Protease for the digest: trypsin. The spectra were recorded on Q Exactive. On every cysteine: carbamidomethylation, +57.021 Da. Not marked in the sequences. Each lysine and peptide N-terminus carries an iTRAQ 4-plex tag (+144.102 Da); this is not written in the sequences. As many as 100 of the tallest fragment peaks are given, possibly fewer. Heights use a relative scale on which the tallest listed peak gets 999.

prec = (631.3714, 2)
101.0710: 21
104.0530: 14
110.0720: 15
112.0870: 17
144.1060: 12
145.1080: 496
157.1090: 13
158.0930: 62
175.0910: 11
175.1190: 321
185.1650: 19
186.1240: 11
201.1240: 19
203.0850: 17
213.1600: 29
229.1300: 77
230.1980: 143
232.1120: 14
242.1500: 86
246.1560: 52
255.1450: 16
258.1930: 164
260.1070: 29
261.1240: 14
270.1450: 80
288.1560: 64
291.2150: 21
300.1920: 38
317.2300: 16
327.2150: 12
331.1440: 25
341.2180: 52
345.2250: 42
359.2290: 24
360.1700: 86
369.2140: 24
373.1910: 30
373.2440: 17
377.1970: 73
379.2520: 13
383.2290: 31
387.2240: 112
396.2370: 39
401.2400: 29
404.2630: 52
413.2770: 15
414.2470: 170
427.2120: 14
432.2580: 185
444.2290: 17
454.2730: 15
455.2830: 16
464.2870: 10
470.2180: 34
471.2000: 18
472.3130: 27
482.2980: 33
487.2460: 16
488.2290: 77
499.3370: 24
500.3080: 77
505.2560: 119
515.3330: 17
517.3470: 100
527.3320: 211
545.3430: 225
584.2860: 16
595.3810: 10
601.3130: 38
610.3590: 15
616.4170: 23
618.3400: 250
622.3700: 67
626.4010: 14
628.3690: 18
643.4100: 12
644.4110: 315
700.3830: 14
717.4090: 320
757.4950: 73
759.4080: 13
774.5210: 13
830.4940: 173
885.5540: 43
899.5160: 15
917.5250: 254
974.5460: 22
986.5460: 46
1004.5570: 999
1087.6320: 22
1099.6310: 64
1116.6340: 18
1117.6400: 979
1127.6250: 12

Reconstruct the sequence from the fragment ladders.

The precursor ion at m/z 631.3714 carries charge 2+, so its neutral mass is 1260.728 Da.

y series read C-terminus first; origin at water plus a proton (19.018):
y1 175.1190: +156.1012 = R
y2 246.1560: +71.0370 = A
y3 377.1970: +131.0410 = M
y4 505.2560: +128.0590 = Q
y5 618.3400: +113.0840 = L/I
y6 717.4090: +99.0690 = V
y7 830.4940: +113.0850 = L/I
y8 917.5250: +87.0310 = S
y9 1004.5570: +87.0320 = S
From the final y ion to the whole peptide (MH+): 257.18 = L/I with the terminal +144.10

b series (read from the N-terminus; start 1.007, a proton):
b1 258.1930: +257.1857 = L/I with the terminal +144.10
b2 345.2250: +87.0320 = S
b3 432.2580: +87.0330 = S
b4 545.3430: +113.0850 = L/I
b5 644.4110: +99.0680 = V
b6 757.4950: +113.0840 = L/I
b7 885.5540: +128.0590 = Q
b9 1087.6320: +202.0780 = possibly A + M, or D + S, or T + T
(MH+ - H2O) less the final b ion: 156.09 = R

With a calculated mass of 1260.735 Da, LSSLVIQMAR is the matched peptide. The ladders do not distinguish L from I.

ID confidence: firm
Assigned peaks: immonium Q at 101.0710, immonium M at 104.0530, immonium R-NH3 at 112.0870, intact tag at 145.1080, y1-H2O at 157.1090, y1-NH3 at 158.0930, int MA-CO at 175.0910, y1 at 175.1190, int LV-CO at 185.1650, int SL at 201.1240, int MA at 203.0850, int LV at 213.1600, y2-NH3 at 229.1300, a1 at 230.1980, int QM-CO at 232.1120, int IQ at 242.1500, y2 at 246.1560, b1 at 258.1930, int QM at 260.1070, int SSL-H2O at 270.1450, int SSL at 288.1560, int SLV at 300.1920, a2 at 317.2300, b2-H2O at 327.2150, int QMA at 331.1440, int VIQ at 341.2180, b2 at 345.2250, y3-NH3 at 360.1700, int IQM at 373.1910, y3 at 377.1970, int SSLV at 387.2240, a3 at 404.2630, int SLVI at 413.2770, b3-H2O at 414.2470, b3 at 432.2580, int IQMA at 444.2290, y4-H2O at 487.2460, y4-NH3 at 488.2290, y4 at 505.2560, a4 at 517.3470, b4-H2O at 527.3320, b4 at 545.3430, y5-NH3 at 601.3130, a5 at 616.4170, y5 at 618.3400, prec-H2O²⁺ at 622.3700, b5-H2O at 626.4010, b5 at 644.4110, y6-NH3 at 700.3830, y6 at 717.4090, b6 at 757.4950, y7 at 830.4940, b7 at 885.5540, y8-H2O at 899.5160, y8 at 917.5250, y9-H2O at 986.5460, y9 at 1004.5570, b9 at 1087.6320